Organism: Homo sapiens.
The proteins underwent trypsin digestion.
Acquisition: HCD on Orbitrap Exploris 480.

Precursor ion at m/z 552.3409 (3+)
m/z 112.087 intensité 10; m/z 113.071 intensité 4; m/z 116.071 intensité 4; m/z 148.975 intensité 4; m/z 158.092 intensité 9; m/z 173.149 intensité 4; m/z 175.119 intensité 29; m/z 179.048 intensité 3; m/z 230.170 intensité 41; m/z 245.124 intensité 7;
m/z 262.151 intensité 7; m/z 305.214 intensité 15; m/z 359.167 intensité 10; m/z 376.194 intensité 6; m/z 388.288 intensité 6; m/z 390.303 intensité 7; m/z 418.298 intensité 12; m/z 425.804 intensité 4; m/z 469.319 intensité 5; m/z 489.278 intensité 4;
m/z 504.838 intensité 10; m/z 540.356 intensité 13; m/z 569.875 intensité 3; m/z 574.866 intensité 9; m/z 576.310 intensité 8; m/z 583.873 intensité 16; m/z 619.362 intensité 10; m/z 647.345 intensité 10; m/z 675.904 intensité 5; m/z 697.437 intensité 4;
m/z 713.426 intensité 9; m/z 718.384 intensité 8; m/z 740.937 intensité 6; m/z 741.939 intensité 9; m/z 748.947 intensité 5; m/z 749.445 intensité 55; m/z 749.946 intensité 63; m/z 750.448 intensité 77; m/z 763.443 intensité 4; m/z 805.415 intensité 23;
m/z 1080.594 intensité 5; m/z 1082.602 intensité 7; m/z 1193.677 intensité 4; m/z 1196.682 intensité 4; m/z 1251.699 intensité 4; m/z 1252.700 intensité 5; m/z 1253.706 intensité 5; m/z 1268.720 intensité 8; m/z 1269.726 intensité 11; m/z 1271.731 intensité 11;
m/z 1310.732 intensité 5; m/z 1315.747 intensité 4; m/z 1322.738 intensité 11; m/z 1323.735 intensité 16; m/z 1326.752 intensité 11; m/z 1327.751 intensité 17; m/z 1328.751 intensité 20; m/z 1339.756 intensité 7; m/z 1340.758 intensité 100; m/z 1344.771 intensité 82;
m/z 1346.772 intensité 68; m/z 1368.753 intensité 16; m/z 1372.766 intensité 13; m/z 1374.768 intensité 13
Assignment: (tmtpro)-LK(tmtpro)SAASLNSR
Posterior probability: 99%
Formula: C59[13C]14H129N17[15N]4O21
Calculated mass: 1654.0023 Da
Mass error: -0.9 ppm
Explained intensity: 24%
From protein: Serine protease 1 (PRSS1, P00760)
Species: Bos taurus
Measured neutral mass: 1654.001 Da
Order not shown by the fragments: none
Marked peaks: y1 (175.119); y2 (262.151); y3 (376.194); y4 (489.278); y5 (576.310); y6 (647.345); y7 (718.384); y8 (805.415); y9 2+ (619.362); b1 (418.298); b2 2+ (425.804); b3 2+ (469.319); b4 2+ (504.838); b5 2+ (540.356); b6 2+ (583.873); b8 2+ (697.437); y1-NH3 (158.092); y2-NH3 (245.124); y3-NH3 (359.167); b6-H2O 2+ (574.866); a1 (390.303); imm(R-NH3) (112.087); cleaved tag (305.214)